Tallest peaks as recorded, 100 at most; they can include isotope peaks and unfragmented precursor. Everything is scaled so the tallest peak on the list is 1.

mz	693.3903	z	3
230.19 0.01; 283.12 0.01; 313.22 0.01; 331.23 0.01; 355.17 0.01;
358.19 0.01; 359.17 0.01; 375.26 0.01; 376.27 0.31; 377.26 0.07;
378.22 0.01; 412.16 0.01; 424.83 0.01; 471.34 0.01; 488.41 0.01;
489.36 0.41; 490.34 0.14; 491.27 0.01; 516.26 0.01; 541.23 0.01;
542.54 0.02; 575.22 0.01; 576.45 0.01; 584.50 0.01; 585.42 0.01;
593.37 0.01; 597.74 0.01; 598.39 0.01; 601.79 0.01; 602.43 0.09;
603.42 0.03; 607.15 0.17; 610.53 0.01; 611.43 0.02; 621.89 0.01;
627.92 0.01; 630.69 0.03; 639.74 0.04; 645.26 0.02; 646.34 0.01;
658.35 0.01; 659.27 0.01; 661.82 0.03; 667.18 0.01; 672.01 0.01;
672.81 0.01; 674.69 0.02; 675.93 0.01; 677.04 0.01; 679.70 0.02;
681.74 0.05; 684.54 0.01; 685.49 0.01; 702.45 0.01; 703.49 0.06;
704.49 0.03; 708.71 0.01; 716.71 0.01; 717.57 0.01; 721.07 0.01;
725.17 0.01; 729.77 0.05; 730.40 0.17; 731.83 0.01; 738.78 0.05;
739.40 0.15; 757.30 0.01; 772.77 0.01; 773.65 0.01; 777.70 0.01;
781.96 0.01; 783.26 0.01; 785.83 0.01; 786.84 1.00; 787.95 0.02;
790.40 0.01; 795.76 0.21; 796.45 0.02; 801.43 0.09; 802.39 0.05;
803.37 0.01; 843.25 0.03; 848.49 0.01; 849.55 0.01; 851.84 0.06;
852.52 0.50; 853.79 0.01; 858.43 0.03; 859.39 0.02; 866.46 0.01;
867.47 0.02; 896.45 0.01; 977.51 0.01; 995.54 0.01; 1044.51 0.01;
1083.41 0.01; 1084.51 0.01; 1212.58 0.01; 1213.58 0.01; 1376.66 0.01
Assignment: [+229.1629]-QTGEGVGPQEYTLLK[+229.1629] - 90%
Chemical formula: C87[13C]8H154N20[15N]2O29; Monoisotopic mass: 2077.1461 Da; Mass error: +1.4 ppm; Matched intensity: 24%; Species: Homo sapiens; Observed mass: 2077.149 Da
Peak annotations: 376.27 [y1]; 471.34 [y2-18]; 489.36 [y2]; 585.42 [y3-17]; 602.43 [y3]; 603.42 [y3 iso1]; 685.49 [y4-18]; 703.49 [y4]; 704.49 [y4 iso1]; 801.43 [b6]; 849.55 [y5-17]; 858.43 [b7]; 1212.58 [b10]

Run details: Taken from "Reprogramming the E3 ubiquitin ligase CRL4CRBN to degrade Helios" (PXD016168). Organism of origin: Homo sapiens. Sample details: run type: fraction series; strain: Jurkat; material: cells; health: T-cell acute lymphoblastic leukemia cell line; time: 4 hours; tmt channels: vehicle (DMSO) x3, ALV1 1 µM, ALV2 1 µM; fraction: 6. The digest was prepared with trypsin. Data were collected with CID fragmentation on Orbitrap Fusion Lumos.